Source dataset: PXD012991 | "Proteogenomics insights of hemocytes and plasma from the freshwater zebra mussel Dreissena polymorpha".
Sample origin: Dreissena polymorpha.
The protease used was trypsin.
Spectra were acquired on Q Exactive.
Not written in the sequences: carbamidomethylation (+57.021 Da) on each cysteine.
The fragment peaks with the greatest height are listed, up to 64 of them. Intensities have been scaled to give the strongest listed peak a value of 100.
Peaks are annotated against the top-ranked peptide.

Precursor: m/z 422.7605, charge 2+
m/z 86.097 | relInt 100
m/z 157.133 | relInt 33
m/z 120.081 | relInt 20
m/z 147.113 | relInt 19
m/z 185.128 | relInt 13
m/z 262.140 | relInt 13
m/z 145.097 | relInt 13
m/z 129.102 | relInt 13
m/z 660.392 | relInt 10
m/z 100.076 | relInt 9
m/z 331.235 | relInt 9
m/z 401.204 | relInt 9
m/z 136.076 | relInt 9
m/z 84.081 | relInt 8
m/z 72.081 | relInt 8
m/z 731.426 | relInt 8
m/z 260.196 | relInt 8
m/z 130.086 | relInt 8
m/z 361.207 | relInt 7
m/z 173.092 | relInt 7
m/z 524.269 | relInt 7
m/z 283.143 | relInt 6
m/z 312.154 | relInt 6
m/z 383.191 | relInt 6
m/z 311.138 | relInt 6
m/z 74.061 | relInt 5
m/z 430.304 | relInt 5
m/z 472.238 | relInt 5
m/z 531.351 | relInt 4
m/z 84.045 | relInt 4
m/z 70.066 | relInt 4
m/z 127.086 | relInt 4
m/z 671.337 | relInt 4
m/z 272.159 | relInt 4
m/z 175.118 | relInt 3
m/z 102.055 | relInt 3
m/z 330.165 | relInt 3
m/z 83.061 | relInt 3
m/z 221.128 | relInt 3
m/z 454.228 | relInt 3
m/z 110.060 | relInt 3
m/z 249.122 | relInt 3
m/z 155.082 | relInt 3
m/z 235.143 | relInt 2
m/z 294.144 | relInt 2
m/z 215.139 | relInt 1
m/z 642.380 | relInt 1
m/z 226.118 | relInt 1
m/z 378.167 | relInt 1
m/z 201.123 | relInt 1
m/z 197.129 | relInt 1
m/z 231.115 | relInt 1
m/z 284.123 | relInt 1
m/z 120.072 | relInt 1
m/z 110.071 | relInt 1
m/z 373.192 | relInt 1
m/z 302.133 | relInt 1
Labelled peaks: imm. L/I at 86.097; a2+ at 157.133; y1+ at 147.113; b2+ at 185.128; y1-H2O+ at 129.102; y6+ at 660.392; y3+ at 331.235; internal AETV at 401.204; imm. K-NH3 at 84.081; imm. V at 72.081; y7+ at 731.426; y2+ at 260.196; y1-NH3+ at 130.086; internal ETV-H2O at 312.154; imm. T at 74.061; y4+ at 430.304; y5+ at 531.351; imm. E-H2O at 84.045; internal TVA at 272.159; imm. E at 102.055; internal ETV at 330.165; y6-H2O+ at 642.380; internal TV at 201.123; internal AET-H2O at 284.123; internal AET at 302.133
Best match: LAETVAIK [99%]
Molecular formula: C38H69N9O12
Mass error: -0.1 ppm
Intensity explained: 65%
Bonds covered: 7 of 7
Protein's organism: Dreissena polymorpha
Measured neutral mass: 843.506 Da
Order taken from the database: none